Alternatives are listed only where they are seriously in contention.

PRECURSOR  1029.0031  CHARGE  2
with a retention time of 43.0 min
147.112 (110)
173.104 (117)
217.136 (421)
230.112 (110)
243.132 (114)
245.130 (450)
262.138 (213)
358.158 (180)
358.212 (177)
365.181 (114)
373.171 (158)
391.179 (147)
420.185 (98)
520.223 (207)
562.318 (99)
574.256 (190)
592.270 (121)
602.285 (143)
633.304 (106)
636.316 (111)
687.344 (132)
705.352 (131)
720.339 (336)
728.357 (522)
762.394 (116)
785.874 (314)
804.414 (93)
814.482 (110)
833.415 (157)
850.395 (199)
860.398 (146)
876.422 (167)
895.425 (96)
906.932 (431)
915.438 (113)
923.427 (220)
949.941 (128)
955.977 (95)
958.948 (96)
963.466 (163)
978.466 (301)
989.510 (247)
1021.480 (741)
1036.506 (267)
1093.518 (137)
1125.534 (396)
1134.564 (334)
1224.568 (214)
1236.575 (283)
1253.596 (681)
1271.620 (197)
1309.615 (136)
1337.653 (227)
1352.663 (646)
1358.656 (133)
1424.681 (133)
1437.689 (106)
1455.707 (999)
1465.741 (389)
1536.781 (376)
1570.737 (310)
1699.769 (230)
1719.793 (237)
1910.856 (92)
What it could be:
1) MLLEDPSHIGMISLEEDK | 0.65
2) MLLEDPSHLGMISLEEDK | 0.30
Interpreted peaks (best match):
* 1455.707 = y13
* 1021.480 = y9
* 1253.596 = y11-H2O
* 728.357 = y13^2
* 245.130 = b2
* 906.932 = y16^2
* 217.136 = a2
* 720.339 = y6
* 1134.564 = y10
* 785.874 = y14^2
* 1570.737 = y14
* 1036.506 = b9
* 1699.769 = y15
* 1337.653 = b12
* 923.427 = b8
* 1224.568 = b11
* 262.138 = y2
* 520.223 = y4
* 850.395 = y15^2
* 1271.620 = y11
* 358.158 = int LED
* 358.212 = b3
* 963.466 = y17^2
* 373.171 = y3-H2O
* 833.415 = y7
* 391.179 = y3
* 602.285 = b5
* 1093.518 = b10
* 1358.656 = y12
* 1424.681 = b13
* 243.132 = int LE
* 636.316 = y11^2
* 147.112 = y1
* 1437.689 = y13-H2O
* 633.304 = y5
* 895.425 = a8
* 1910.856 = b17

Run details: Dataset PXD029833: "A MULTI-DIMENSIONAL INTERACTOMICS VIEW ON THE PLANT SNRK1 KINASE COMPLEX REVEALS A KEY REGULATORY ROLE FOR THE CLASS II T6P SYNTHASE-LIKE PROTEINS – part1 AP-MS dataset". Sample: Arabidopsis thaliana. Proteolytic enzyme: trypsin.